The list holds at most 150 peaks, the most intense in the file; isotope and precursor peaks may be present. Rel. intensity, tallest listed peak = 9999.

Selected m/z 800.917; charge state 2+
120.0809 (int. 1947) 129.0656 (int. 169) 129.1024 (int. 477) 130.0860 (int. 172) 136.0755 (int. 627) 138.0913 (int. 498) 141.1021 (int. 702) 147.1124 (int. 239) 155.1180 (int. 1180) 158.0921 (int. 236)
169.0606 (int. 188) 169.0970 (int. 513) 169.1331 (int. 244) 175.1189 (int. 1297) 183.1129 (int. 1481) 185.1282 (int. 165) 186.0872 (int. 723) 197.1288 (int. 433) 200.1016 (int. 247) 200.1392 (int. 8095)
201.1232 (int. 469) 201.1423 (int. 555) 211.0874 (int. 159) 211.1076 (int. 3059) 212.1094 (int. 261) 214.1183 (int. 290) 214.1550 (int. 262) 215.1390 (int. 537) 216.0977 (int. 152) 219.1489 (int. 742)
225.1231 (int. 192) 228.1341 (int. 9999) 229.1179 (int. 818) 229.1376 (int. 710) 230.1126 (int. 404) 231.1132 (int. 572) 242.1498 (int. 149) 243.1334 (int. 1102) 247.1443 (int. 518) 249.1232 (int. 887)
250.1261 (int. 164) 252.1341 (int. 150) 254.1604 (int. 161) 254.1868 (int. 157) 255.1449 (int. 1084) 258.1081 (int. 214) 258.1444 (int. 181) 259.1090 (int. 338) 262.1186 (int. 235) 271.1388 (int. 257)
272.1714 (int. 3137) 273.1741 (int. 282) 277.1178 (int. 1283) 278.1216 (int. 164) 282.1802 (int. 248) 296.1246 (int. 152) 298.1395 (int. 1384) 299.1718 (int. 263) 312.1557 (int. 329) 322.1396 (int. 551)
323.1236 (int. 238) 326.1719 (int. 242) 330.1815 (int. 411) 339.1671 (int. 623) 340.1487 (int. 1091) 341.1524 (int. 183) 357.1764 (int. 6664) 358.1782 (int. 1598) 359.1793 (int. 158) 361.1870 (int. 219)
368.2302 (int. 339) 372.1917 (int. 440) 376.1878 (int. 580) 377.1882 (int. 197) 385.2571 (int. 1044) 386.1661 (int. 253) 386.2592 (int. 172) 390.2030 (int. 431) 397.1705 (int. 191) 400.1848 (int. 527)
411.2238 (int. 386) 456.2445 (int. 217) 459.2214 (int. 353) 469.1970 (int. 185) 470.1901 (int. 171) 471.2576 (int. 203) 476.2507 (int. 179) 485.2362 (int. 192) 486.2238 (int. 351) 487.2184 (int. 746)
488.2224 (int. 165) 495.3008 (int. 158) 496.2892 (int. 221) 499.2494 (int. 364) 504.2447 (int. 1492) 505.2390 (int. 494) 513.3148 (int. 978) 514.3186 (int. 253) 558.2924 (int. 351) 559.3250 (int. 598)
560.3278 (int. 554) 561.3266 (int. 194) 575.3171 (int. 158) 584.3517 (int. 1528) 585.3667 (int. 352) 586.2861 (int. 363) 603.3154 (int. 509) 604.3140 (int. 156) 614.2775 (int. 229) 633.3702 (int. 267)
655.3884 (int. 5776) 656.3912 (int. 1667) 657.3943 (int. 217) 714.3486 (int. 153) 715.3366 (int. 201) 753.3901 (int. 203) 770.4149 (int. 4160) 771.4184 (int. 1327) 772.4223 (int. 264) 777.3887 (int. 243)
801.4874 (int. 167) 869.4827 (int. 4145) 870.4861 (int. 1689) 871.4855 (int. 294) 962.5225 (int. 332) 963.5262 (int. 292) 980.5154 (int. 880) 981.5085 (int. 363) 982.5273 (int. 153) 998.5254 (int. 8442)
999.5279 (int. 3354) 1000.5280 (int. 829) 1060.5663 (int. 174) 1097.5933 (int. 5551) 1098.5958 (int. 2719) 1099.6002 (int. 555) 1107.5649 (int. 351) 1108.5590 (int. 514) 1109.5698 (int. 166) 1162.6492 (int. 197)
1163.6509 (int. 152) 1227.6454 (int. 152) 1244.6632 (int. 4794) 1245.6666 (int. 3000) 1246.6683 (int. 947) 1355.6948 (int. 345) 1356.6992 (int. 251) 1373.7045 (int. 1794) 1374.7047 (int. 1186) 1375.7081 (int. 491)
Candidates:
- NLEFVEVDAAQLPR - 99%
Chemical formula: C71H113N19O23 | Calculated monoisotopic mass: 1599.8257 Da | Cleavages seen: 12 of 13 | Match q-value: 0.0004 | Measured neutral mass: 1599.819 Da | Order not shown by the fragments: N1-L2
Matched peaks: 175.1189 (y1+) | 272.1714 (y2+) | 385.2571 (y3+) | 513.3148 (y4+) | 584.3517 (y5+) | 655.3884 (y6+) | 770.4149 (y7+) | 869.4827 (y8+) | 998.5254 (y9+) | 1097.5933 (y10+) | 1244.6632 (y11+) | 1373.7045 (y12+) | 228.1341 (b2+) | 357.1764 (b3+) | 504.2447 (b4+) | 603.3154 (b5+) | 158.0921 (y1-NH3+) | 254.1604 (y2-H2O+) | 255.1449 (y2-NH3+) | 368.2302 (y3-NH3+) | 495.3008 (y4-H2O+) | 496.2892 (y4-NH3+) | 753.3901 (y7-NH3+) | 980.5154 (y9-H2O+) | 1227.6454 (y11-NH3+) | 1355.6948 (y12-H2O+) | 211.1076 (b2-NH3+) | 339.1671 (b3-H2O+) | 340.1487 (b3-NH3+) | 487.2184 (b4-NH3+) | 586.2861 (b5-NH3+) | 714.3486 (b6-H2O+) | 200.1392 (a2+) | 476.2507 (a4+) | 575.3171 (a5+) | 200.1016 (int AQ) | 201.1232 (int VE-CO) | 214.1550 (int QL-CO) | 215.1390 (int LE-CO) | 219.1489 (int FV-CO) | 225.1231 (int LE-H2O) | 229.1179 (int VE) | 242.1498 (int QL) | 243.1334 (int LE) | 247.1443 (int FV) | 249.1232 (int EF-CO) | 258.1081 (int DAA) | 259.1090 (int EF-H2O) | 271.1388 (int AAQ) | 277.1178 (int EF) | 358.1782 (int EFV-H2O) | 372.1917 (int LEF-H2O) | 376.1878 (int EFV) | 386.1661 (int DAAQ) | 390.2030 (int LEF) | 120.0809 (Imm-F) | 201.1423 (a2+ isotope) | 212.1094 (b2-NH3+ isotope) | 229.1376 (b2+ isotope) | 250.1261 (int EF-CO isotope) | 273.1741 (y2+ isotope) | 278.1216 (int EF isotope) | 341.1524 (b3-NH3+ isotope) | 359.1793 (int EFV-H2O isotope) | 377.1882 (int EFV isotope) | 386.2592 (y3+ isotope) | 488.2224 (b4-NH3+ isotope) | 514.3186 (y4+ isotope) | 604.3140 (b5+ isotope) | 656.3912 (y6+ isotope) | 657.3943 (y6+ 2nd isotope) | 771.4184 (y7+ isotope) | 772.4223 (y7+ 2nd isotope) | 870.4861 (y8+ isotope) | 871.4855 (y8+ 2nd isotope) | 999.5279 (y9+ isotope) | 1000.5280 (y9+ 2nd isotope) | 1098.5958 (y10+ isotope) | 1099.6002 (y10+ 2nd isotope) | 1245.6666 (y11+ isotope) | 1246.6683 (y11+ 2nd isotope) | 1356.6992 (y12-H2O+ isotope) | 1374.7047 (y12+ isotope) | 1375.7081 (y12+ 2nd isotope)

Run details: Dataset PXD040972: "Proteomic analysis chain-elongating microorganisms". The digesting enzyme was trypsin. Recorded with HCD fragmentation (instrument: Q Exactive).